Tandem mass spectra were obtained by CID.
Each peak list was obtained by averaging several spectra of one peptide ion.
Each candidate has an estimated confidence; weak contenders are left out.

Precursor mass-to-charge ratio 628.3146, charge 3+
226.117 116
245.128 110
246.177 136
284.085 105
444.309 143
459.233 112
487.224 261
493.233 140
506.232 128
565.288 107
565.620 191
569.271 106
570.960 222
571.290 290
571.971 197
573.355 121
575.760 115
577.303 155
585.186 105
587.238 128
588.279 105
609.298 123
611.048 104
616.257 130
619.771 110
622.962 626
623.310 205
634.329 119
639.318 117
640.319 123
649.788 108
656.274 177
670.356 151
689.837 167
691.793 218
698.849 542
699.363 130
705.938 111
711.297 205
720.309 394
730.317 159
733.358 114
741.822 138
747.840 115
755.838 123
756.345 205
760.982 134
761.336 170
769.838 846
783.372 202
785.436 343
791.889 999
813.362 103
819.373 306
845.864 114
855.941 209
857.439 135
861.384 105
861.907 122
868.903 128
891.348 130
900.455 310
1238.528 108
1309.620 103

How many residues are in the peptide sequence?
It contains 16 residues.

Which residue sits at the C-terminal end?
It is lysine (K).

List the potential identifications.
* GDKWENPRDPDEVVVK (confidence 0.99)

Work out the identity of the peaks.
246.177: y2
444.309: y4
573.355: y5
785.436: y7
900.455: y8
577.303: y10^2
634.329: y11^2
698.849: y12^2
791.889: y13^2
855.941: y14^2
570.960: y14^3
609.298: y15^3
487.224: b4
616.257: b5
730.317: b6
720.309: b12^2
769.838: b13^2
819.373: b14^2
868.903: b15^2
670.356: y6-18
689.837: y12-18^2
783.372: y13-17^2
711.297: b12-18^2
761.336: b13-17^2
459.233: a4
588.279: a5
571.290: y14^3 isotope